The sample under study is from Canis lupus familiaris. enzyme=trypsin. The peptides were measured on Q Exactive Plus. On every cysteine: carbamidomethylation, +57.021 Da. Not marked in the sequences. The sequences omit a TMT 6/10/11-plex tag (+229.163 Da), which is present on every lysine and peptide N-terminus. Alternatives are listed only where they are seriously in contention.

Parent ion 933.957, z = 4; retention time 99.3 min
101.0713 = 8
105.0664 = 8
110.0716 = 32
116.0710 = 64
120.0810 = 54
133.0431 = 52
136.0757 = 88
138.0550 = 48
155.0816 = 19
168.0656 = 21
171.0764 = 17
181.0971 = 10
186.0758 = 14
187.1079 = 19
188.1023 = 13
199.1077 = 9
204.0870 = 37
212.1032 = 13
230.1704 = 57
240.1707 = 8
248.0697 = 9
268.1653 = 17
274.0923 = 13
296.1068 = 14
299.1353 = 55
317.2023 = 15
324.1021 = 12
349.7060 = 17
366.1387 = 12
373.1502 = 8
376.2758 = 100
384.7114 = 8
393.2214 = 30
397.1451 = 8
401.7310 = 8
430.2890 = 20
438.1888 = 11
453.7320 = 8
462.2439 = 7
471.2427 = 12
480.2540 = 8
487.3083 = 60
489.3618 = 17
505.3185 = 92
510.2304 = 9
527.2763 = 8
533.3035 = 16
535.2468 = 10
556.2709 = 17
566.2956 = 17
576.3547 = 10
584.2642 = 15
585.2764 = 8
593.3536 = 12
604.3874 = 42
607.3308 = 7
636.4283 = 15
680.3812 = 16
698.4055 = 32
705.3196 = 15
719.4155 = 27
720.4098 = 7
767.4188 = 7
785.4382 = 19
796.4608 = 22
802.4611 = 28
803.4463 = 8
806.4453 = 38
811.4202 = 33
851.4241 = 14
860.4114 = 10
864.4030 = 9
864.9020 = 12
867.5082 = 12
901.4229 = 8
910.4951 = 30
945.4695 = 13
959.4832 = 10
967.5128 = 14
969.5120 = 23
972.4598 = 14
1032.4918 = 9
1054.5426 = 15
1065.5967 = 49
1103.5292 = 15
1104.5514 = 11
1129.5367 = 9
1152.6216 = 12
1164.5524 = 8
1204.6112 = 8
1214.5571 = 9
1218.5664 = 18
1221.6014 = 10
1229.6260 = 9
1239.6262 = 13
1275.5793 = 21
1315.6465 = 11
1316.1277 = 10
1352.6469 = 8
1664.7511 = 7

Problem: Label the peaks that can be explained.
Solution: 110.0716 (imm H) | 133.0431 (imm C(cam)) | 136.0757 (imm Y) | 212.1032 (int. GPG) | 230.1704 (intact tag) | 268.1653 (int. LGP) | 299.1353 (int. PNS) | 317.2023 (b1) | 376.2758 (y1) | 397.1451 (int. HGSD) | 430.2890 (b2) | 487.3083 (b3) | 505.3185 (y2) | 556.2709 (y7-H2O++) | 604.3874 (y3) | 698.4055 (b5) | 719.4155 (y4) | 767.4188 (b6-H2O) | 785.4382 (b6) | 806.4453 (y5) | 901.4229 (y13++) | 945.4695 (b7) | 969.5120 (y6) | 1032.4918 (b8) | 1054.5426 (b19-H2O++) | 1103.5292 (b9) | 1129.5367 (y7) | 1164.5524 (b21++) | 1218.5664 (b10) | 1229.6260 (y19++) | 1275.5793 (b11) | 1315.6465 (y21++) | 1664.7511 (y12)

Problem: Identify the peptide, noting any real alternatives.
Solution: SLGPNSCSAN[Deamidated]GPGLYLIHGSDLYCYSDVEK
Assignment confidence: 98%
Alternative assignments: none

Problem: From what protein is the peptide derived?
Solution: Hemopexin (HPX, A0A8C0T7L3), residues 408 to 437.

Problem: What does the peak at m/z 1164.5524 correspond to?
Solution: m/z 1164.5524 is identified as b21++, representing the first 21 residues (SLGPNSCSANGPGLYLIHGSD), charge 2+.

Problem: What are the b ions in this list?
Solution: b1, b2, b3, b5, b6, b7, b8, b9, b10, b11 and b21.

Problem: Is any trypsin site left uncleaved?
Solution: None.